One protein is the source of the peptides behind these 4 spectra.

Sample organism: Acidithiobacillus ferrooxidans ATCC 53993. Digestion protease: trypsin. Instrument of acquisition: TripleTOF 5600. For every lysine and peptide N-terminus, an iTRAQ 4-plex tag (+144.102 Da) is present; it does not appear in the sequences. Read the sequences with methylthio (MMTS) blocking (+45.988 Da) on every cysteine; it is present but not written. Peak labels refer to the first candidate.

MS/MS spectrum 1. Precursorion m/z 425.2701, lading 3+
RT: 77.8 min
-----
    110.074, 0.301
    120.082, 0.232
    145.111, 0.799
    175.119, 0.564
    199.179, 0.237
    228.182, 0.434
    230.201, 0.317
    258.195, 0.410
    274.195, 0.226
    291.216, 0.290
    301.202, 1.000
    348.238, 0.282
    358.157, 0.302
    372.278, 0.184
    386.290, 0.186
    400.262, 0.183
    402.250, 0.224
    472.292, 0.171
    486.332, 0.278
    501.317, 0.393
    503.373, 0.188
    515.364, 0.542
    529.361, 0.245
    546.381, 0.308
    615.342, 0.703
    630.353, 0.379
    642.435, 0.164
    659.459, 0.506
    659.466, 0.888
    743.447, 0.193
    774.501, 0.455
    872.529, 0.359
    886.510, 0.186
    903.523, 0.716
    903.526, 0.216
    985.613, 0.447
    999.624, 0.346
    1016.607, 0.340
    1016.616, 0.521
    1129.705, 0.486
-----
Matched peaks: 175.119 y1; 230.201 a1; 258.195 b1; 358.157 int. LED; 529.361 y3-NH3; 546.381 y3; 615.342 b4; 630.353 int. EDIK; 642.435 y4-NH3; 659.466 y4; 774.501 y5; 886.510 y6-NH3; 903.526 y6; 1016.616 y7
Possible identities:
  LLEDIKVR: 0.99

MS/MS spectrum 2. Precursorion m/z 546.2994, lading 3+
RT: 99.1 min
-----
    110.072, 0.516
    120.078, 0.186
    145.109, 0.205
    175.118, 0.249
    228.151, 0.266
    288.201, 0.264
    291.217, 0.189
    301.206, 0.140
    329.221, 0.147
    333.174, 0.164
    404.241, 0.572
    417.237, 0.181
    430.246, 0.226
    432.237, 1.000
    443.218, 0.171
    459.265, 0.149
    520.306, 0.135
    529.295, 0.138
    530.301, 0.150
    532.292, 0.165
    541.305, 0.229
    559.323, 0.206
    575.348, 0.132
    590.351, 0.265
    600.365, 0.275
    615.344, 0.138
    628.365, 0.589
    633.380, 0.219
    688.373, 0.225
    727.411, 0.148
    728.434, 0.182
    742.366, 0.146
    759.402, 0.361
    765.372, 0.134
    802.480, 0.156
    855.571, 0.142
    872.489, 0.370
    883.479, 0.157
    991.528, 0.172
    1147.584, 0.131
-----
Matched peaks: 110.072 immonium H; 145.109 whole tag; 175.118 y1; 288.201 y2; 333.174 b2; 404.241 a3; 432.237 b3; 529.295 b4; 600.365 a5; 628.365 b5; 742.366 y6-NH3; 759.402 y6; 872.489 y7; 991.528 y8-H2O
Possible identities:
  MGVPVHINVEEIR: 0.99

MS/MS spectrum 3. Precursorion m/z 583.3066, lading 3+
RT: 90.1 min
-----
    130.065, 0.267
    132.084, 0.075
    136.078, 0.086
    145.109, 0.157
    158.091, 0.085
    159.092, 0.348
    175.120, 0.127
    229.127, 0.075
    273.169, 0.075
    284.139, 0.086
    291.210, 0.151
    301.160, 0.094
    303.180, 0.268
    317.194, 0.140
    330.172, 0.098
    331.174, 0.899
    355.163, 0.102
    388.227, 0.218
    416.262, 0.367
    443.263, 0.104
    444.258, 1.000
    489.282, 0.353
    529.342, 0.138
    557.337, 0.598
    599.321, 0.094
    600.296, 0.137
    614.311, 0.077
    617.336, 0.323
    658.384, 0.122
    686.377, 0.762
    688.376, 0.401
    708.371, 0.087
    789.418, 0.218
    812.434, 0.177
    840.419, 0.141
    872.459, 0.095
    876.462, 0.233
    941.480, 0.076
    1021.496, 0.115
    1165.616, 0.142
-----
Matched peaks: 145.109 whole tag; 158.091 y1-NH3; 159.092 immonium W; 175.120 y1; 229.127 y2-NH3; 303.180 a2; 317.194 y3; 331.174 b2; 388.227 y4; 416.262 a3; 444.258 b3; 489.282 y5; 557.337 b4; 599.321 y6-H2O; 617.336 y6; 686.377 b5; 688.376 y7; 789.418 y8; 872.459 b6; 876.462 y9; 941.480 b7-H2O
Possible identities:
  GEILEWSTAQTAAAR: 0.99

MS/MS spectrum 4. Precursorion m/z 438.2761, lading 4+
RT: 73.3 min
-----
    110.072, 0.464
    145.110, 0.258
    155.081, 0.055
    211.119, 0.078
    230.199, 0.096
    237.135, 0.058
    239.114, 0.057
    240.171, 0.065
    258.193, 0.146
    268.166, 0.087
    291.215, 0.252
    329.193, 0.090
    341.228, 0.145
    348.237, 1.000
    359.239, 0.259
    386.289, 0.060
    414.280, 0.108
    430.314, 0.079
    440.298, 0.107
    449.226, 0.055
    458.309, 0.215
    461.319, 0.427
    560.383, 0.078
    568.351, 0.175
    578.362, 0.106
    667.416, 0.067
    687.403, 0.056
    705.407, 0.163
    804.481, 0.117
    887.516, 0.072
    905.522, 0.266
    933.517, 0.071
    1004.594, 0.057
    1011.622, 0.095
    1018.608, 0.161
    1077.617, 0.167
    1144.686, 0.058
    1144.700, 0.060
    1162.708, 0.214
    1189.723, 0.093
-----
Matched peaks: 110.072 immonium H; 145.110 whole tag; 155.081 int. PG; 211.119 int. HT-CO; 230.199 a1; 237.135 int. VH; 239.114 int. HT; 258.193 b1; 268.166 int. PGI; 291.215 y1; 329.193 int. TAR; 341.228 b2-H2O; 348.237 y2; 359.239 b2; 414.280 y7++; 430.314 a3; 440.298 b3-H2O; 458.309 b3; 461.319 y3; 560.383 y4; 578.362 y10++; 1077.617 b9
Possible identities:
  ITVHTARPGIVIGK: 0.99

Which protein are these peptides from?
Small ribosomal subunit protein uS3 (rpsC, A0A2W1K6P6).

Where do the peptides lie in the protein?
LLEDIKVR (32-39), ITVHTARPGIVIGK (65-78), MGVPVHINVEEIR (94-106), GEILEWSTAQTAAAR (204-218).

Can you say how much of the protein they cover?
In residues: 50 of 220, or 23%.